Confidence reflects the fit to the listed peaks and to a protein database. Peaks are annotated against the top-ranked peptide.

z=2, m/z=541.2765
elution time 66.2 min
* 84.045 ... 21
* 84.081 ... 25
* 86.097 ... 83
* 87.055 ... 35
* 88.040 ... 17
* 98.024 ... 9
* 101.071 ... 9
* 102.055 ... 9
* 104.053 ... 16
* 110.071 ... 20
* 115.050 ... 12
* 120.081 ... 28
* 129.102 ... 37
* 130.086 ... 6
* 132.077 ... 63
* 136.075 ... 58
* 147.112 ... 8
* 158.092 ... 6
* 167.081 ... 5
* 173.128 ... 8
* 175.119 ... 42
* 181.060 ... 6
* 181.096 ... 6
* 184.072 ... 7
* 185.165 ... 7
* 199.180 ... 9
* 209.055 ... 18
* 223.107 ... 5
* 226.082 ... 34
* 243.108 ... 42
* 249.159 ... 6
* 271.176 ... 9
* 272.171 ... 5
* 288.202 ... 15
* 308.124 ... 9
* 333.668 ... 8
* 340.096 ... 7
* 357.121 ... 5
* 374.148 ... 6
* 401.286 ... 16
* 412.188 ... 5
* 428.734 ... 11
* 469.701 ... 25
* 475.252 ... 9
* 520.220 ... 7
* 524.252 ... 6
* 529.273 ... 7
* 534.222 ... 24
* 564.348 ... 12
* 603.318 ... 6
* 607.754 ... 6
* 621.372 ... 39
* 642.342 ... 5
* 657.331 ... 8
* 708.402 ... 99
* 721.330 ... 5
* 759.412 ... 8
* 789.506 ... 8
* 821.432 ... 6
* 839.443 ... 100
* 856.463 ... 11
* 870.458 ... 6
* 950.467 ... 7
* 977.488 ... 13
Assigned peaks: 839.443: y7 | 708.402: y6 | 86.097: immonium L/I | 136.075: immonium Y | 243.108: b2 | 175.119: y1 | 621.372: y5 | 87.055: a1 | 226.082: b2-NH3 | 84.045: immonium Q-NH3 | 104.053: immonium M | 401.286: y3 | 288.202: y2 | 564.348: y4 | 101.071: immonium Q | 308.124: int(SGY) | 271.176: y2-NH3 | 475.252: y8-H2O++ | 950.467: y8-NH3 | 374.148: b3 | 158.092: y1-NH3 | 821.432: y7-H2O | 357.121: b3-NH3
Likeliest peptide: NQMSGYLLR (near certain)
Elemental formula: C46H76N14O14S
Error: -0.2 ppm
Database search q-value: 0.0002
Protein match: FARP2 (MEDL_32706, A0A8S3SE99)
Organism: Mytilus edulis
Stretches of unproven order: N1-Q2

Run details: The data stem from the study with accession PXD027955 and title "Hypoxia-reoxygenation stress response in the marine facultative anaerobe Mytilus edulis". Sample origin: Mytilus edulis. Experimental condition: material: digestive gland mitochondria; extract: phosphoprotein enrichment; treatment: hypoxia-reoxygenation (10 min anoxia, 15 min reoxygenation). The peptides come from proteins digested with trypsin. For these measurements the instrument was Q Exactive.